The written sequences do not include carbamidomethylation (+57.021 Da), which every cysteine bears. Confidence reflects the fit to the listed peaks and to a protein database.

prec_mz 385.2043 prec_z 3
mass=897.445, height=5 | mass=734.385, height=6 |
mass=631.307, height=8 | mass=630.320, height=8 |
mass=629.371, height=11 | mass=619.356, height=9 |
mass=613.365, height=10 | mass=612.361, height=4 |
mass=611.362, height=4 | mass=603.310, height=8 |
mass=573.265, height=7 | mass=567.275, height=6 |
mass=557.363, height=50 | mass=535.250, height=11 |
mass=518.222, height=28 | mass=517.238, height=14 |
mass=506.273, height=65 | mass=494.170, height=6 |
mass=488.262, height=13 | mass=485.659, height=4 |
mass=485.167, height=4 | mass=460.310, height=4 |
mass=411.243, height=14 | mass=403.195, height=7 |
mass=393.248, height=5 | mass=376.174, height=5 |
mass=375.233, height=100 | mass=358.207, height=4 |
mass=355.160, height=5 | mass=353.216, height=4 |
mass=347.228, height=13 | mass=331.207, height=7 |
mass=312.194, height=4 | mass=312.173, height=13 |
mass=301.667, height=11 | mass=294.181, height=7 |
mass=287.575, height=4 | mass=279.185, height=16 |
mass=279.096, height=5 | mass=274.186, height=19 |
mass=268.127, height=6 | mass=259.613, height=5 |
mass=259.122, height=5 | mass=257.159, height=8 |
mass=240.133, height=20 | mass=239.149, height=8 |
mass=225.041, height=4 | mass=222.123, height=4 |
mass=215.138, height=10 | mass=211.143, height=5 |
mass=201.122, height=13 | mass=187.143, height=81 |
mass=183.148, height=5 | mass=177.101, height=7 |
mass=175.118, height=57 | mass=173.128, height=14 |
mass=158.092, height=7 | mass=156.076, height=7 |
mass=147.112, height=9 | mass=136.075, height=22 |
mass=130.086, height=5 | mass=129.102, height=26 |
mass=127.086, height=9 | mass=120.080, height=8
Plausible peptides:
* QKYDIMTVR, 0.99
Chemical formula: C50H84N14O15S
Precursor mass error: -4.4 ppm
Intensity explained: 56%
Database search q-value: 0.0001
Source protein: Isoform B1e16 of Troponin T, fast skeletal muscle (Tnnt3, Q9QZ47-7)
Organism: Mus musculus
Measured neutral mass: 1152.591 Da
Peak assignments:
m/z 175.118: y1 +R
m/z 274.186: y2 +V
m/z 375.233: y3 +T
m/z 506.273: y4 +M
m/z 619.356: y5 +I
m/z 734.385: y6 +D
m/z 897.445: y7 +Y
m/z 257.159: b2 +QK
m/z 535.250: b4 +YD
m/z 268.127: b4²⁺
m/z 158.092: y1-NH3
m/z 358.207: y3-NH3
m/z 488.262: y4-H2O
m/z 301.667: y5-NH3²⁺
m/z 239.149: b2-H2O
m/z 240.133: b2-NH3
m/z 120.080: b2-H2O²⁺
m/z 403.195: b3-NH3
m/z 517.238: b4-H2O
m/z 518.222: b4-NH3
m/z 259.122: b4-H2O²⁺
m/z 259.613: b4-NH3²⁺
m/z 630.320: b5-H2O
m/z 631.307: b5-NH3
m/z 173.128: int TV-CO
m/z 201.122: int TV
m/z 279.096: int YD
m/z 136.075: Imm-Y

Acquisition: Species of origin: Mus musculus. The study examines how pancreatic cancer-induced cachexia changes the active kinome of skeletal muscle. Mice received orthotopic pancreatic cancer cells or a sham surgery. Quadriceps muscle was collected when tumour-bearing mice showed cachexia and was profiled by kinase inhibitor bead enrichment and LC-MS/MS. Experimental condition: strain: C57BL/6J; material: quadriceps muscle; extract: multiplexed kinase inhibitor bead enrichment. Proteolytic enzyme: trypsin. For these measurements the instrument was Q Exactive HF and fragmentation was done by HCD.